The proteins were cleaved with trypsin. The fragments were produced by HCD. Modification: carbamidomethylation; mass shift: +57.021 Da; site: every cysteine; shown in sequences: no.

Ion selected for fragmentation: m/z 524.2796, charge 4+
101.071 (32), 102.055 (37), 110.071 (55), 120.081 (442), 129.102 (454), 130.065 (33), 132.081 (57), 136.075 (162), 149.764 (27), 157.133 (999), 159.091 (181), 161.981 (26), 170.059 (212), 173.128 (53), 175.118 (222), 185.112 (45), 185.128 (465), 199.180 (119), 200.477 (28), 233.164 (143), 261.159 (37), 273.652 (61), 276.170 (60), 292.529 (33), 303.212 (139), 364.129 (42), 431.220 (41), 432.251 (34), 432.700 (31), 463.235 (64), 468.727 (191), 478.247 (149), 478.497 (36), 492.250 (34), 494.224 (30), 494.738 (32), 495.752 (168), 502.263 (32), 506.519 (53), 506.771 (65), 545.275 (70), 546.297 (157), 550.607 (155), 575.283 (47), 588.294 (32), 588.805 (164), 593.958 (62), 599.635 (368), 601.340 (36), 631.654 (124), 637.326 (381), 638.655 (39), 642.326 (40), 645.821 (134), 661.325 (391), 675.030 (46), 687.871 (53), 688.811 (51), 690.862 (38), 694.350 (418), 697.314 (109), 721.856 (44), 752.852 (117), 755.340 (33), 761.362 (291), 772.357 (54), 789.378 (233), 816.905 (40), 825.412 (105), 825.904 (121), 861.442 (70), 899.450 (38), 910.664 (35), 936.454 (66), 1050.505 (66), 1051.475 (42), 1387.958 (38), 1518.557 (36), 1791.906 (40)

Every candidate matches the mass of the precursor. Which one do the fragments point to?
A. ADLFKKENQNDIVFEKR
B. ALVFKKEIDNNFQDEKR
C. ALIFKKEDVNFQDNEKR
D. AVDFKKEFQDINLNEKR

Best fit: C

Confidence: 99%
Marked peaks: {"101.071": "imm. Q", "102.055": "imm. E", "120.081": "imm. F", "157.133": "a2", "175.118": "y1", "185.128": "b2", "233.164": "internal-IF-CO", "261.159": "internal-IF", "273.652": "y4++", "276.170": "internal-FK", "303.212": "y2", "432.251": "y3", "468.727": "y7++", "478.247": "y15++++", "478.497": "y15++++ iso1", "506.519": "y16++++", "506.771": "y16++++ iso1", "546.297": "y4", "550.607": "y13+++", "575.283": "y9++", "599.635": "y14+++", "637.326": "y15+++", "661.325": "y5", "675.030": "y16+++", "688.811": "y11-NH3++", "697.314": "y11++", "752.852": "y12-NH3++", "761.362": "y12++", "772.357": "y6-NH3", "789.378": "y6", "816.905": "y13-NH3++", "825.412": "y13++", "936.454": "y7", "1050.505": "y8", "1791.906": "b15"}